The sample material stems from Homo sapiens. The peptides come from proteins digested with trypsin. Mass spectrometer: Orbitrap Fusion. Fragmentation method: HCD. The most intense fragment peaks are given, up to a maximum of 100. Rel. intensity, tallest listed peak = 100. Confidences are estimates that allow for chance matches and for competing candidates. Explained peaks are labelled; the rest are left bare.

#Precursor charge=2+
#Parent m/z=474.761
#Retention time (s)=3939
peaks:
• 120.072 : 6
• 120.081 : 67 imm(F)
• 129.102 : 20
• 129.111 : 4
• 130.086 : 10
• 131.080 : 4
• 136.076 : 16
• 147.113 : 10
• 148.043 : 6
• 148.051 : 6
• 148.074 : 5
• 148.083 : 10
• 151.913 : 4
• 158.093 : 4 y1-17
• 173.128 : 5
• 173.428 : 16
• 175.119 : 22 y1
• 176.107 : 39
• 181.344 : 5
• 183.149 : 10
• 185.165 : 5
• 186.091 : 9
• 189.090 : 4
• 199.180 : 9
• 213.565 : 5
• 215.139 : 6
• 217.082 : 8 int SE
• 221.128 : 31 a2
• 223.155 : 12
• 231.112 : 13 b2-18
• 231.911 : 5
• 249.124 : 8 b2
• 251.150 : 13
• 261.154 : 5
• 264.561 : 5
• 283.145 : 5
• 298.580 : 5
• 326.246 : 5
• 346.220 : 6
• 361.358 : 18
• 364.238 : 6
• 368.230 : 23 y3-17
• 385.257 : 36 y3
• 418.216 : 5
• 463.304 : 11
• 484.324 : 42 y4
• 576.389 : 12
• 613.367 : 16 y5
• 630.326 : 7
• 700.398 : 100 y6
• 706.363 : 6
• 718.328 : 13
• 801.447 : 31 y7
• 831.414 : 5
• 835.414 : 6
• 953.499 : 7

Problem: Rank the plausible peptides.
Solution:
#1 FTSEVPIR (prob. 99%)

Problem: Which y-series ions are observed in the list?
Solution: y1, y3, y4, y5, y6 and y7.

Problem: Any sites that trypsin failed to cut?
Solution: Zero missed sites.